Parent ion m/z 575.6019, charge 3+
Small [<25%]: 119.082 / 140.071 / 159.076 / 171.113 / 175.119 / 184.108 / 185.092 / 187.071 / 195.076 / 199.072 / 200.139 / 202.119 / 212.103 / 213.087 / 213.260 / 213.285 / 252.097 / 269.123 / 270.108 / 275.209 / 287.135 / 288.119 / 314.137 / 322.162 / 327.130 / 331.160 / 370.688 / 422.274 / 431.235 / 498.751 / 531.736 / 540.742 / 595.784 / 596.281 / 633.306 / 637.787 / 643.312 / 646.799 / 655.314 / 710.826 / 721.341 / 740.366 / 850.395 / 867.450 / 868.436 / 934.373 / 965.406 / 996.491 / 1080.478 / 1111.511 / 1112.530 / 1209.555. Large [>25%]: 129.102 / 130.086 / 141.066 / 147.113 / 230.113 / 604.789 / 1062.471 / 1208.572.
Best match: ADTQTPDEC(cam)REFKK, probability 99%
Formula: C71H113N21O27S
Monoisotopic mass: 1723.7835 Da
Error: +0.2 ppm
Source protein: Septin-7 (DPMN_193082, A0A9D3Y618)
Position in protein: 258-271
Organism: Dreissena polymorpha
Neutral mass: 1723.784 Da
Residues whose order the peaks leave open: A1-D2, C9-E11
Assigned peaks:
y1-H2O 129.102
y1-NH3 130.086
y1 147.113
a2 159.076
b2 187.071
b3-H2O 270.108
y2 275.209
b3 288.119
TPD internal 314.137
TQT internal 331.160
y3 422.274
y7²⁺ 498.751
y9-H2O²⁺ 595.784
y9-NH3²⁺ 596.281
y9²⁺ 604.789
y10-NH3²⁺ 646.799
y10²⁺ 655.314
y11-NH3²⁺ 710.826
y6 867.450
y7 996.491
y8 1111.511
y9 1208.572

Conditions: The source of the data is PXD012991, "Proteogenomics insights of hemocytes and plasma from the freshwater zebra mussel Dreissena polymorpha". Sample origin: Dreissena polymorpha. Cleaved with trypsin. The instrument was Q Exactive.